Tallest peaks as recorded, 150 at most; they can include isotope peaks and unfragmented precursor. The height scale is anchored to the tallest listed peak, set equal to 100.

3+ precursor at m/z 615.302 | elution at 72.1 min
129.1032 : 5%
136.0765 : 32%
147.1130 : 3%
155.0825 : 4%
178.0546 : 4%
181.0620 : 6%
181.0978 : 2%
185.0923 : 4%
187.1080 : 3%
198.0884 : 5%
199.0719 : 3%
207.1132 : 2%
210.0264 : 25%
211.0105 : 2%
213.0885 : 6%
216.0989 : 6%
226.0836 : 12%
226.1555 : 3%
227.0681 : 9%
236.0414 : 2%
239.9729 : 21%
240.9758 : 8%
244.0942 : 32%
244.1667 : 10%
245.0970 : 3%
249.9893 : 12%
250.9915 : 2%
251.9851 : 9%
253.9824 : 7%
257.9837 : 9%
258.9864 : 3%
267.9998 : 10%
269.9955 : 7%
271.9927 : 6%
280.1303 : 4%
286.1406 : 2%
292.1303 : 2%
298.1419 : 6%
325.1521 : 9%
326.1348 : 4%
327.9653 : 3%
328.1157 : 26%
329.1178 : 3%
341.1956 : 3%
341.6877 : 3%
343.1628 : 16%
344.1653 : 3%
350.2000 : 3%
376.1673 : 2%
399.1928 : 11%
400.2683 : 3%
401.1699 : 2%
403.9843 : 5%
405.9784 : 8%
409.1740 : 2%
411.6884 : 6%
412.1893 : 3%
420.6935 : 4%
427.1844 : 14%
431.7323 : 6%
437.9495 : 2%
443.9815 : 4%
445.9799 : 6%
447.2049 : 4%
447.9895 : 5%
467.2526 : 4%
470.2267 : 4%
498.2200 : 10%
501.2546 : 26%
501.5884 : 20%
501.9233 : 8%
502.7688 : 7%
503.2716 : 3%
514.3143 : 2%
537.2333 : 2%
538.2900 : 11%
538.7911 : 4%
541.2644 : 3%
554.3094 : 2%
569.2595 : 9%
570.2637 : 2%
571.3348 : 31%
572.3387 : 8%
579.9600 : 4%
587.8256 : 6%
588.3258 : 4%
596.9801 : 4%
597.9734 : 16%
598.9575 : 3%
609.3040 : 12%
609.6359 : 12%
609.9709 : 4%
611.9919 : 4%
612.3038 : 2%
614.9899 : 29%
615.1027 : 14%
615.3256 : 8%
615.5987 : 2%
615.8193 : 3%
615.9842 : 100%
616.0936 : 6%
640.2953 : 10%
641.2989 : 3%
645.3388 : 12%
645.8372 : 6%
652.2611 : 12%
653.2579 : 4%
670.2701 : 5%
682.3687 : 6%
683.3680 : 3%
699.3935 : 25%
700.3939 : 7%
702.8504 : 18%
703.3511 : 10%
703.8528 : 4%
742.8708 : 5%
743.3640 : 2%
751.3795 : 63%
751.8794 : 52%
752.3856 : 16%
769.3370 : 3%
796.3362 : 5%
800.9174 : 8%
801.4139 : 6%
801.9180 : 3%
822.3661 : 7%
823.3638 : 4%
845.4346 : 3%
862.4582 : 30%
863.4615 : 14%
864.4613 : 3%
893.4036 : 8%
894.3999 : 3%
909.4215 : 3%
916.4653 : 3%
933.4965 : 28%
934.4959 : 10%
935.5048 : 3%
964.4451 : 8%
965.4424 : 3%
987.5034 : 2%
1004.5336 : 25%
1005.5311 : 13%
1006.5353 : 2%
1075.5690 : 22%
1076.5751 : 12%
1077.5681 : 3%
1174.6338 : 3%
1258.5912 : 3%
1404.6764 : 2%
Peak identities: y1 (147.1130), y2 (244.1667), y3 (400.2683), y4 (514.3143), y5 (571.3348), y6 (699.3935), y6++ (350.2000), y7 (862.4582), y7++ (431.7323), y8 (933.4965), y8++ (467.2526), y9 (1004.5336), y9++ (502.7688), y10 (1075.5690), y10++ (538.2900), y11 (1174.6338), y11++ (587.8256), y12++ (645.3388), y13++ (702.8504), y14++ (751.3795), y14+++ (501.2546), y15++ (800.9174), b2 (244.0942), b3 (343.1628), b6 (670.2701), b7 (769.3370), y1-H2O (129.1032), y2-H2O (226.1555), y5-NH3 (554.3094), y6-NH3 (682.3687), y6-NH3++ (341.6877), y7-NH3 (845.4346), y8-NH3 (916.4653), y9-NH3 (987.5034), y14-NH3++ (742.8708), b2-H2O (226.0836), b2-NH3 (227.0681), b3-H2O (325.1521), b3-NH3 (326.1348), b5-H2O (537.2333), b6-H2O (652.2611), b8-H2O (822.3661), b9-H2O (893.4036), b10-H2O (964.4451), a2 (216.0989), precursor-H2O+++ (609.3040), int. PD-CO (185.0923), int. PD (213.0885), int. DVA (286.1406), int. YQ (292.1303), int. PDD (328.1157), int. DDVA (401.1699), int. DVPD (427.1844), int. PDDVA (498.2200), int. PDDVAA (569.2595), immonium Y (136.0765), b2 13C (245.0970), int. PDD 13C (329.1178), b3 13C (344.1653), y14+++ 13C (501.5884), y14+++ 13C2 (501.9233), y9++ 13C (503.2716), y10++ 13C (538.7911), int. PDDVAA 13C (570.2637), y5 13C (572.3387), y11++ 13C (588.3258), precursor-H2O+++ 13C (609.6359), precursor-H2O+++ 13C2 (609.9709), y12++ 13C (645.8372), y6-NH3 13C (683.3680), y6 13C (700.3939), y13++ 13C (703.3511), y13++ 13C2 (703.8528), y14++ 13C (751.8794), y14++ 13C2 (752.3856), y15++ 13C (801.4139), y15++ 13C2 (801.9180), b8-H2O 13C (823.3638), y7 13C (863.4615), y7 13C2 (864.4613), b9-H2O 13C (894.3999), y8 13C (934.4959), y8 13C2 (935.5048), b10-H2O 13C (965.4424), y9 13C (1005.5311), y9 13C2 (1006.5353), y10 13C (1076.5751)
Ranked matches:
* QDVPDDVAAAYQGNRPK 0.99
Mods: none | Elemental formula: C78H122N24O28 | Monoisotopic mass: 1842.8860 Da | Share of listed intensity explained: 65% | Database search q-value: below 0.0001 | Measured neutral mass: 1842.884 Da | Order taken from the database: Q1-D2

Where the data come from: The proteins were cleaved with trypsin. Spectra were acquired on Q Exactive.